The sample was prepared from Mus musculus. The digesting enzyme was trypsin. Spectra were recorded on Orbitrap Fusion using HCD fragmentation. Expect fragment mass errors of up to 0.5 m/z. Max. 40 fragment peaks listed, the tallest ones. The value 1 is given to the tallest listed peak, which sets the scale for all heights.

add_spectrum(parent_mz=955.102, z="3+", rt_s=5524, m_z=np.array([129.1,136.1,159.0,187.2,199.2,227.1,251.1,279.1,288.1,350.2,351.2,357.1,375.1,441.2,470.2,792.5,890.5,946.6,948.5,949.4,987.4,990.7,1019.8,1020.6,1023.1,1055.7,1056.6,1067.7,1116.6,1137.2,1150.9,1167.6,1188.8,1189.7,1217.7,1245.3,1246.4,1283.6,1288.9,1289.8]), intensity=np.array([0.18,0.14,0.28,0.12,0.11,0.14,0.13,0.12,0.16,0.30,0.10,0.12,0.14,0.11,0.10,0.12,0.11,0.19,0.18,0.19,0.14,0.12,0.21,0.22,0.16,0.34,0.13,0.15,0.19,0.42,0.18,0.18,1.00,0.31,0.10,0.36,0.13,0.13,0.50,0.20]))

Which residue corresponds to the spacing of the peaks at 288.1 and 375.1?
With a residue mass of 87.0, serine (S) matches the gap of 87.0.

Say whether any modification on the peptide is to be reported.
None to report.

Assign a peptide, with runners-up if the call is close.
TGESLCYAFIEFEKEEDCEKAFFK, 99%

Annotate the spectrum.
441.2 = y3, 987.4 = y8, 1116.6 = y9, 946.6 = y15(2+), 1019.8 = y16(2+), 1055.7 = y17(2+), 1137.2 = y18(2+), 1188.8 = y19(2+), 1245.3 = y20(2+), 1288.9 = y21(2+), 159.0 = b2, 288.1 = b3, 375.1 = b4, 129.1 = y1-18, 357.1 = b4-18, 470.2 = b5-18, 1167.6 = b20-18(2+), 949.4 = precursor-18(3+), 136.1 = Imm-Y

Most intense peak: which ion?
The signal at m/z 1188.8 is annotated y19(2+): the last 19 residues (CYAFIEFEKEEDCEKAFFK), charge 2+.

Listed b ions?
b2, b3 and b4.